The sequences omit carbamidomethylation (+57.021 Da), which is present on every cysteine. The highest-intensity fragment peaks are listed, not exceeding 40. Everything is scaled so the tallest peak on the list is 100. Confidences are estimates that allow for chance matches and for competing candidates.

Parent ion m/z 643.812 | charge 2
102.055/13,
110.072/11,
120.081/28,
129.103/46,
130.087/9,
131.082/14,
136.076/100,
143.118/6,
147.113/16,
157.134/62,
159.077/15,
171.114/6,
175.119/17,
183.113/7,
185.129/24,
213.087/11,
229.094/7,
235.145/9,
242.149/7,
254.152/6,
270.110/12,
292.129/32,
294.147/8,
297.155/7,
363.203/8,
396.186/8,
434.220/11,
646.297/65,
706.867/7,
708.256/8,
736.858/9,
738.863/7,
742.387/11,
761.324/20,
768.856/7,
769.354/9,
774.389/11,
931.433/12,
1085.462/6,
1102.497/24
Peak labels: 175.119 = y(1) +R, 434.220 = y(3) +QM, 646.297 = y(5) +PD, 761.324 = y(6) +D, 931.433 = y(8) +GL, 1102.497 = y(10) +GN, 185.129 = b(2) +AI, 242.149 = b(3) +G, 1085.462 = y(10)-NH3, 396.186 = b(5)-NH3, 157.134 = a(2), 229.094 = int(GNG)
Proposed peptide: AIGNGLDPDQMR [secure, 99%]
Modifications: none | Explained intensity: 38% | Bonds covered: 7 of 11 | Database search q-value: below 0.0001 | Protein match: Uncharacterized protein (Esi_0000_0006, D8LAS7) | Location: 184-195 | Organism: Ectocarpus siliculosus | Neutral mass: 1285.609 Da

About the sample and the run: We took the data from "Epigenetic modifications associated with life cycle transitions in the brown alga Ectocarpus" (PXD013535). Material from Ectocarpus siliculosus was analysed. Proteolysis: trypsin. Run on Q Exactive HF-X, fragmented with HCD.